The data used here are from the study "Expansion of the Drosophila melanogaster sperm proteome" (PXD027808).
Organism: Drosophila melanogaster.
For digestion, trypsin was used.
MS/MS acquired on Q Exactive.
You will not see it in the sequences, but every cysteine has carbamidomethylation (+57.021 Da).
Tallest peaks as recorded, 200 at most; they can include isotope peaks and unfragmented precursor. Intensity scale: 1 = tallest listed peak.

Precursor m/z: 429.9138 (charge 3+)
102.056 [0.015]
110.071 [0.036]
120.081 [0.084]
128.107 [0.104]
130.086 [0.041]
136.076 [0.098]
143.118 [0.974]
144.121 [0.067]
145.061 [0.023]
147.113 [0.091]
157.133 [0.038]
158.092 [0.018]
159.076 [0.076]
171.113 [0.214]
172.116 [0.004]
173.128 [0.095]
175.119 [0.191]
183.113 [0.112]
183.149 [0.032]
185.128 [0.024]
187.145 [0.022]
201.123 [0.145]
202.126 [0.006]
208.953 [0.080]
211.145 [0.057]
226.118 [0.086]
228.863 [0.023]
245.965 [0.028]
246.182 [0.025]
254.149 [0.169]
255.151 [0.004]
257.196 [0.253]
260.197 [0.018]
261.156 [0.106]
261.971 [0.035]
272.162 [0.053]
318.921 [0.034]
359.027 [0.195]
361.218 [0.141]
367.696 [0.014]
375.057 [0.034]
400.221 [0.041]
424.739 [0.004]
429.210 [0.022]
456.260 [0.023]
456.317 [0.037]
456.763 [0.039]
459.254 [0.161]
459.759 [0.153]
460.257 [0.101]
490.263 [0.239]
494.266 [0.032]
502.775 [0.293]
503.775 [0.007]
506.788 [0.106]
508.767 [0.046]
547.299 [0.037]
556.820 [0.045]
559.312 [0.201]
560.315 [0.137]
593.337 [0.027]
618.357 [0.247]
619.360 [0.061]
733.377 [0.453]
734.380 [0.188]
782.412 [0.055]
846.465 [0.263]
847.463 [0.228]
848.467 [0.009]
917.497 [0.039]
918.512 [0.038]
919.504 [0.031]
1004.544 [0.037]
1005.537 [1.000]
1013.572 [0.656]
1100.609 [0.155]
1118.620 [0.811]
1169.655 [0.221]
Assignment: GLLSALDKESVR (99%)
Modifications: none | Chemical formula: C55H98N16O19 | Share of listed intensity explained: 52% | From protein: Cytochrome c1, heme protein, mitochondrial (Cyt-c1L, Q9VAM8) | Residues: 84-95 | Taxon: Drosophila melanogaster | Observed mass: 1286.720 Da | Residues whose order the peaks leave open: G1-L2, S10-V11
Identified fragments: 143.12 a2, 733.38 y6, 502.78 y9 2+, 846.47 y7, 618.36 y5, 490.26 y4, 847.46 y7 M+1, 171.11 b2, 559.31 y10 2+, 175.12 y1, 734.38 y6 M+1, 254.15 LSA-H2O internal, 459.25 y8 2+, 1100.61 y10-NH3, 459.76 y8 2+ M+1, 201.12 LS internal, 361.22 y3, 183.11 LS-H2O internal, 460.26 y8 2+ M+2, 173.13 LS-CO internal, 159.08 SA internal, 144.12 a2 M+1, 619.36 y5 M+1, 272.16 LSA internal, 917.50 y8, 157.13 AL-CO internal, 1004.54 y9, 494.27 y9-NH3 2+, 185.13 AL internal, 158.09 y1-NH3, 102.06 imm E, 848.47 y7 M+2, 202.13 LS internal M+1, 255.15 LSA-H2O internal M+1, 172.12 b2 M+1